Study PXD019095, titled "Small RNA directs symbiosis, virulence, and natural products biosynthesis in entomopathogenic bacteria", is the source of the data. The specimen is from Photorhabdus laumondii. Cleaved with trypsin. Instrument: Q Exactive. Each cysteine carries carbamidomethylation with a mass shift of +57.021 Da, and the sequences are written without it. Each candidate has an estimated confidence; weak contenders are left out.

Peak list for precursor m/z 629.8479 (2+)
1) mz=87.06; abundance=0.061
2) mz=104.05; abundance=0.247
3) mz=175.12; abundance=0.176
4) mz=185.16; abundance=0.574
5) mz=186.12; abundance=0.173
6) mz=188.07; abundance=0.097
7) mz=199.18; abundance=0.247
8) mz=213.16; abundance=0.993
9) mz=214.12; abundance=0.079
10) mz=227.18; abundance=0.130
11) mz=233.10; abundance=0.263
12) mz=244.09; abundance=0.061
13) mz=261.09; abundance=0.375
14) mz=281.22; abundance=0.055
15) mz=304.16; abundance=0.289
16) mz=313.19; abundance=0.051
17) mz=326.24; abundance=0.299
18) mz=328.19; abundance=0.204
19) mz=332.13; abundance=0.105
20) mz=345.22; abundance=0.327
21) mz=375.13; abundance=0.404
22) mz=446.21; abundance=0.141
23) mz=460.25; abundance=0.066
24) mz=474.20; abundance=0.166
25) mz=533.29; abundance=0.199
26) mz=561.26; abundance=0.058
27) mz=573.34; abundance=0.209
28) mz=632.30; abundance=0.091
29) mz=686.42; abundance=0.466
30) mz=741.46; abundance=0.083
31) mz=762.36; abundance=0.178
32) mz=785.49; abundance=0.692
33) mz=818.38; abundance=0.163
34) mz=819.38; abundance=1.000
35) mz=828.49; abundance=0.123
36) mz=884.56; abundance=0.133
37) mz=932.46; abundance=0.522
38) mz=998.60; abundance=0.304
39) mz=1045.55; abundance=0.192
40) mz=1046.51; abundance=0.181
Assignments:
175.12: y1
345.22: y3
460.25: y4
573.34: y5
686.42: y6
785.49: y7
884.56: y8
998.60: y9
261.09: b2
375.13: b3
474.20: b4
233.10: a2
446.21: a4
313.19: internal NVV
87.06: Imm-N
104.05: Imm-M
Best candidate: MENVVIIDGIR
Posterior probability: 0.99
Mods: none
Molecular formula: C54H95N15O17S
Calculated mass: 1257.6751 Da
Intensity explained: 40%
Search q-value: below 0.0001
Source protein: 3-ketoacyl-CoA thiolase (fadA, Q7MZ91)
Location: 1-11
Neutral mass: 1257.681 Da
Another precursor seems to contribute: VLIIGGGDGGMLR (2+), giving b2 213.16, b3 326.24, y5 533.29, y8 762.36, y9 819.38, y10 932.46, y11 1045.55